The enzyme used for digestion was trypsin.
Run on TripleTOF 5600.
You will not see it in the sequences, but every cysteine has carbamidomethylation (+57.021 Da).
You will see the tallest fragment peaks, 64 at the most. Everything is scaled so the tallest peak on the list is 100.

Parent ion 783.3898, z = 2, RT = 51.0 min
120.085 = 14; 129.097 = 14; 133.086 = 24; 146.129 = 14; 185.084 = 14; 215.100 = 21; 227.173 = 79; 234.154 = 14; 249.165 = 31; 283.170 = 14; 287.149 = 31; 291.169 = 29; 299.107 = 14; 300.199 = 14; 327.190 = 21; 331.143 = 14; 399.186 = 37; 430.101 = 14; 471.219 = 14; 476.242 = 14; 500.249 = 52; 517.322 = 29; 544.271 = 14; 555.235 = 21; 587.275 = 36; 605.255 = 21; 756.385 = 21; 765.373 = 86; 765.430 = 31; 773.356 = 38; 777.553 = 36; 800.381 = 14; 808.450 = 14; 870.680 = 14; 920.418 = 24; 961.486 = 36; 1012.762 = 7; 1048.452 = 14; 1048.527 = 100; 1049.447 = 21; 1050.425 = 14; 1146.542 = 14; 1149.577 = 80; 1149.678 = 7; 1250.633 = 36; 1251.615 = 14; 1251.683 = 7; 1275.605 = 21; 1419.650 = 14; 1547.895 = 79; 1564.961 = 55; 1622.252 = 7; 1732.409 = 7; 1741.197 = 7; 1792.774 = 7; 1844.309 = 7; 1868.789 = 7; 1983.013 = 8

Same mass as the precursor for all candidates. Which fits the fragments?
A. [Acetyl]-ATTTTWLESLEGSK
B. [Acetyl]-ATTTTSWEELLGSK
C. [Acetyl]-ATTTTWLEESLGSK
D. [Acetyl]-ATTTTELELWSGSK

Option: B; peptide: [Acetyl]-ATTTTSWEELLGSK. How many b and y ions match? 7 for A, 10 for B, 7 for C and 7 for D.

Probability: 0.99
Fragment matches: 1048.53 is y9, 1149.58 is y10, 773.36 is b7-18, 399.19 is b4-18, 961.49 is y8, 1250.63 is y11, 587.28 is b6-18, 291.17 is y3, 920.42 is b8, 215.10 is b2, 1049.45 is b9, 1275.61 is b11, 1419.65 is b13